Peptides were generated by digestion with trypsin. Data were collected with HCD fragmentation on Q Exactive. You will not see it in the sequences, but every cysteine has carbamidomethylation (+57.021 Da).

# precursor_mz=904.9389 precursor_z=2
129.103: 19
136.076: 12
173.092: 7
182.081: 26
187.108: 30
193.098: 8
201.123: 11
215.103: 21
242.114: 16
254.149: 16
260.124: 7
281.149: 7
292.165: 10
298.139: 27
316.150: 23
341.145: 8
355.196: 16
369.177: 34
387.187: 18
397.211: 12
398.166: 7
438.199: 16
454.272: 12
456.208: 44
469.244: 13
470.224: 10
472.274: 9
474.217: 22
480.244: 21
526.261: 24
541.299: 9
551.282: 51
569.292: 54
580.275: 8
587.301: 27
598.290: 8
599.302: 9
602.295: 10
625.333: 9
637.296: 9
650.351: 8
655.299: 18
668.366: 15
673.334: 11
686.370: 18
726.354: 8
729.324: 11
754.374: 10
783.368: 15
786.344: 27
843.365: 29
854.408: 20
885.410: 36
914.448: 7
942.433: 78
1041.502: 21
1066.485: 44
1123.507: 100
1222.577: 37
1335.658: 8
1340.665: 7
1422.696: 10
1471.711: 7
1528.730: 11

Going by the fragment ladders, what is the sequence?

Taking the precursor at m/z 904.9389 with its charge of 2+, we get a neutral mass of 1807.863 Da.

The y ions, taken from the C-terminus, build up from water plus a proton (19.018):
y1 182.081: +163.063 = Y
y2 281.149: +99.068 = V
y(n) 726.354: +445.205 = a stretch that the mass alone does not identify
y(n) 783.368: +57.014 = G
y(n) 854.408: +71.040 = A
y(n) 1066.485: +212.077 = a gap that may be D + P (this step gives no order)
y(n) 1123.507: +57.022 = G
y(n) 1222.577: +99.070 = V
y(n) 1335.658: +113.081 = L/I
y(n) 1422.696: +87.038 = S
Taking the last y ion from MH+ leaves 386.17 = a stretch that the mass alone does not identify

b series, read from the N-terminus, starting from a proton (1.007):
b2 215.103: +214.096 = a gap that may be D + V (this step gives no order)
b3 316.150: +101.047 = T
b4 387.187: +71.037 = A
b5 474.217: +87.030 = S
b6 587.301: +113.084 = L/I
b7 686.370: +99.069 = V
b(n) 1340.665: +654.295 = a stretch that the mass alone does not identify
b(n) 1471.711: +131.046 = M
b(n) 1528.730: +57.019 = G
From the end of the b ladder to the whole peptide (MH+, less water): 262.13 = a gap that may be V + Y (this step gives no order)

Between the cleavages of b 1340.665 and y 726.354, by the precursor mass: 257.14 = a gap that may be E + K, or R + T (this step gives no order)

Sequence with mass gaps: {214.096}TASLVG{212.077}AG{257.14}MGVY. L is written for L/I.

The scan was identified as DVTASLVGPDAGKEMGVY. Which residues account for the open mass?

214.096: DV, 214.095 by calculation
212.077: PD, 212.080 by calculation
257.14: KE, 257.138 by calculation
Whole peptide: calculated 1807.866 Da, measured 1807.863.

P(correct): 99%
What each peak is: 136.076 (immonium Y); 173.092 (int. TA); 182.081 (y1); 187.108 (a2); 201.123 (int. VT); 215.103 (b2); 242.114 (int. TAS-H2O); 254.149 (int. VGP); 260.124 (int. TAS); 281.149 (y2); 298.139 (b3-H2O); 316.150 (b3); 341.145 (int. GPDA); 369.177 (b4-H2O); 387.187 (b4); 456.208 (b5-H2O); 474.217 (b5); 569.292 (b6-H2O); 587.301 (b6); 668.366 (b7-H2O); 686.370 (b7); 726.354 (y6); 783.368 (y7); 854.408 (y8); 1066.485 (y10); 1123.507 (y11); 1222.577 (y12); 1335.658 (y13); 1340.665 (b14); 1422.696 (y14); 1471.711 (b15); 1528.730 (b16)